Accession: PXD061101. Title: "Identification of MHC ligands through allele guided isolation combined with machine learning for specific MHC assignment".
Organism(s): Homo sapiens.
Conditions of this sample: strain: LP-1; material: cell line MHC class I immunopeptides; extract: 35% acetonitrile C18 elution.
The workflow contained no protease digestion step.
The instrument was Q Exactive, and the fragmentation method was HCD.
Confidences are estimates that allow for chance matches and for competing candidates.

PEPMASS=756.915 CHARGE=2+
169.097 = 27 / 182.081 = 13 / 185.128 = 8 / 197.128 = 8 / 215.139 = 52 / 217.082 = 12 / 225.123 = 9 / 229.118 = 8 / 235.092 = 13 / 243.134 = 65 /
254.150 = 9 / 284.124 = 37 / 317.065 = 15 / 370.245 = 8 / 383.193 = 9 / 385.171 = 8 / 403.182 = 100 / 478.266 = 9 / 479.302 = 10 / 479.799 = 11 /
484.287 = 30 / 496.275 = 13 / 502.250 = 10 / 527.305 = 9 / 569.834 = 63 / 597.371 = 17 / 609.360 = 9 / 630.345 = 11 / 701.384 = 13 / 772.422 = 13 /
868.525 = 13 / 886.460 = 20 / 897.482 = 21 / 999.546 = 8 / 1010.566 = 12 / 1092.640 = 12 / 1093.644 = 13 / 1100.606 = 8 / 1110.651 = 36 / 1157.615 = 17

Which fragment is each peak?
235.092 -> y2 +DT, 403.182 -> y4 +PA, 502.250 -> y5 +V, 630.345 -> y6 +K, 701.384 -> y7 +A, 772.422 -> y8 +A, 886.460 -> y9 +N, 999.546 -> y10 +L, 1157.615 -> y12 +GT, 243.134 -> b2 +EL, 1110.651 -> b11, 217.082 -> y2-18, 385.171 -> y4-18, 225.123 -> b2-18, 496.275 -> b5-18, 609.360 -> b6-18, 1092.640 -> b11-18, 215.139 -> a2, 169.097 -> int. PA, 197.128 -> int. VP, 284.124 -> int. PAD, 370.245 -> int. AAKV, 383.193 -> int. VPAD, 1093.644 -> b11-18 iso1

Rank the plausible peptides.
* ELIGTLNAAKVPADT (near certain, 99%)

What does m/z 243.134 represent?
The annotation at m/z 243.134 is b2, which stands for the first 2 residues (EL), charge 1+.